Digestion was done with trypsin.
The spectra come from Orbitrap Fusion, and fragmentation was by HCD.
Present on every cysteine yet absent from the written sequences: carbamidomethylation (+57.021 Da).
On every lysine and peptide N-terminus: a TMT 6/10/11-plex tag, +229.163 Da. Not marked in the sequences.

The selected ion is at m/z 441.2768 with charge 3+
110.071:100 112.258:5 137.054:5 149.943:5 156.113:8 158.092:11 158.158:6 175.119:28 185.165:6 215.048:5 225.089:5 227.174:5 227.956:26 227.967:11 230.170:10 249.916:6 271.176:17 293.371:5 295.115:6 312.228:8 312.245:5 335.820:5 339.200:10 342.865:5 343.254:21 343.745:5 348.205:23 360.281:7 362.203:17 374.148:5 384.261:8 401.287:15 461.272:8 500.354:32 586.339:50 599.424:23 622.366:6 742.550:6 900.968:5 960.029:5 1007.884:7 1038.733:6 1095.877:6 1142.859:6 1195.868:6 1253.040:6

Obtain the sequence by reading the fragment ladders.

A neutral mass of 1320.809 Da follows from the precursor at m/z 441.2768 with charge 3+.

y fragments, read from the C-terminus, starting with one water and one proton (19.018):
y1 175.119: +156.101 = R
y3 401.287: +226.168 = a gap consistent with L/I + L/I
y4 500.354: +99.067 = V
y5 599.424: +99.070 = V
Remainder from the last y ion to MH+: 722.39 = residues not identified by this step

Start at 1.007 (a proton) and follow the b series from the N-terminus:
b1 343.254: +342.247 = L/I with the terminal +229.16
b3 586.339: +243.085 = a gap that fits D + Q, or E + N, or G + W (order open)

Given the precursor mass, the b ion at 586.339 and the y ion at 599.424 break bonds that are 137.06 apart: H

The steps fix L[gap 243.085]HVV[gap 226.168]R, where a mass stands for residues that they leave open. Read L as L or I.

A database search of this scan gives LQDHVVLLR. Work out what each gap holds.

- QD: calculated 243.086, observed 243.085
- LL: calculated 226.168, observed 226.168
The whole peptide comes to 1320.808 Da, against 1320.809 measured.

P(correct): 99%
Annotated peaks: 110.071 immonium H, 158.092 y1-NH3, 175.119 y1, 227.174 int LL, 230.170 whole tag, 271.176 y2-NH3, 312.228 int VVL, 343.254 b1, 362.203 b4++, 384.261 y3-NH3, 401.287 y3, 461.272 b6++, 500.354 y4, 586.339 b3, 599.424 y5